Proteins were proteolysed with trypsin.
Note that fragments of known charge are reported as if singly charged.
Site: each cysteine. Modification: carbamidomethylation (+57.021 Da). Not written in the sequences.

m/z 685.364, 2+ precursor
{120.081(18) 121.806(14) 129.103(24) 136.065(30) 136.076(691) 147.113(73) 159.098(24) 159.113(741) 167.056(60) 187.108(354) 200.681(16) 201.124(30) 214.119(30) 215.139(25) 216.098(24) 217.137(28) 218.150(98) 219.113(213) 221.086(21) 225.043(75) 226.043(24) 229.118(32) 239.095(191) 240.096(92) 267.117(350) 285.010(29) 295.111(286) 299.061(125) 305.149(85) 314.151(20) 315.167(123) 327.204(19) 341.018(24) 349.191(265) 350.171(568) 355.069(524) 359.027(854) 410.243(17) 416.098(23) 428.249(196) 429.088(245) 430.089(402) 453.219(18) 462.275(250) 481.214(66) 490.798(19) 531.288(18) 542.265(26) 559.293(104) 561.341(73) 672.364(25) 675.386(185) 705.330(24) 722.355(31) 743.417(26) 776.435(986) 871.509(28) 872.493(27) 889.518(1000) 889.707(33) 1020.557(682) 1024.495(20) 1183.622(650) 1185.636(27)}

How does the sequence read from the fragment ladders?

The precursor is at m/z 685.364, its charge is 2+, and its neutral mass is 1368.713 Da.

y series, reading in from the C-terminus, initial value water plus a proton (19.018):
y1 147.113: +128.095 = K
y2 218.150: +71.037 = A
y3 349.191: +131.041 = M
y4 462.275: +113.084 = L/I
y5 561.341: +99.066 = V
y6 675.386: +114.045 = N
y7 776.435: +101.049 = T
y8 889.518: +113.083 = L/I
y9 1020.557: +131.039 = M
y10 1183.622: +163.065 = Y
Difference between MH+ and the last y ion: 186.10 = a gap (could be W, or S + V, in either order)

Stepping through the b ions from the N-terminus, beginning from a proton (1.007):
b2 187.108: +186.101 = a gap (could be S + V, in either order)
b3 350.171: +163.063 = Y
b4 481.214: +131.043 = M

The steps fix (186.101 Da)YMLTNVLMAK, where a mass stands for residues that they leave open. Read L as L or I.

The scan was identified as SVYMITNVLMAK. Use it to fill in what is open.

186.101 Da is SV, whose residues add up to 186.100.
The peptide's calculated mass is 1368.715 Da.

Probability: 99%
Labelled peaks: 129.103 (y_1-H2O), 136.076 (Y immonium), 147.113 (y_1), 159.113 (a_2), 187.108 (b_2), 201.124 (y_2-NH3), 214.119 (internal-NV), 215.139 (internal-IT), 216.098 (internal-TN), 218.150 (y_2), 267.117 (internal-YM-CO), 295.111 (internal-YM), 315.167 (internal-TNV), 327.204 (internal-NVL), 349.191 (y_3), 350.171 (b_3), 428.249 (internal-ITNV), 453.219 (a_4), 462.275 (y_4), 481.214 (b_4), 561.341 (y_5), 675.386 (y_6), 776.435 (y_7), 871.509 (y_8-H2O), 872.493 (y_8-NH3), 889.518 (y_8), 1020.557 (y_9), 1183.622 (y_10)